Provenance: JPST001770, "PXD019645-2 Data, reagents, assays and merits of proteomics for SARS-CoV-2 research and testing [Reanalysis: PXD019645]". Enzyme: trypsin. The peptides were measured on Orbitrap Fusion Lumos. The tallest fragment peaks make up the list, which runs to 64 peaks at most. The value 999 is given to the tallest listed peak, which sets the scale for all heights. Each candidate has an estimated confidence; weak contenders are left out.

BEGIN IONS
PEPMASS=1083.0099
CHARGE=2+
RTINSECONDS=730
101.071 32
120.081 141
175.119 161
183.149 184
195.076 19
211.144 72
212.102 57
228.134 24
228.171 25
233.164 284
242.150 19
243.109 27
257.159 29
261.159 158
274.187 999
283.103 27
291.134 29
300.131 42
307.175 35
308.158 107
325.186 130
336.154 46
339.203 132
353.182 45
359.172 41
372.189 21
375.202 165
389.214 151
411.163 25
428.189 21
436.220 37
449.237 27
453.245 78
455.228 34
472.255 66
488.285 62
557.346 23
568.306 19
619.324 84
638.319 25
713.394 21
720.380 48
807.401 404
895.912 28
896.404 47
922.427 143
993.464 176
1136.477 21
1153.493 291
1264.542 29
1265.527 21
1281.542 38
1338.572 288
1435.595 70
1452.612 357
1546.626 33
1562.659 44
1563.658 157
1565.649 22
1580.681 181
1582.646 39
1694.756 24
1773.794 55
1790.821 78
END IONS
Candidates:
#1 FINPIQNGQC[+57.0215]ADSTMVDVR, 99%
Calculated monoisotopic mass: 2164.0041 Da
Mass error: +0.5 ppm
Intensity explained: 89%
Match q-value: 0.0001
Residues the ladder does not order: F1-I2
Annotation:
ion	m/z
y_1+	175.119
y_2+	274.187
y_3+	389.214
y_4+	488.285
y_5+	619.324
y_6+	720.380
y_7+	807.401
y_8+	922.427
y_9+	993.464
y_10+	1153.493
y_11+	1281.542
y_12+	1338.572
y_13+	1452.612
y_14+	1580.681
y_16+	1790.821
y_16++	895.912
b_2+	261.159
b_3+	375.202
b_4+	472.255
b_6+	713.394
y_2-NH3+	257.159
y_3-NH3+	372.189
y_10-NH3+	1136.477
y_11-NH3+	1264.542
y_13-NH3+	1435.595
y_14-H2O+	1562.659
y_14-NH3+	1563.658
y_16-NH3+	1773.794
b_4-NH3+	455.228
b_5-NH3+	568.306
a_2+	233.164
internal PI-CO	183.149
internal PI	211.144
internal NP	212.102
internal IN	228.134
internal IQ	242.150
internal QN	243.109
internal QNG	300.131
internal INP	325.186
internal PIQ	339.203
internal QNGQ	428.189
internal NPIQ	453.245
Q immonium	101.071
F immonium	120.081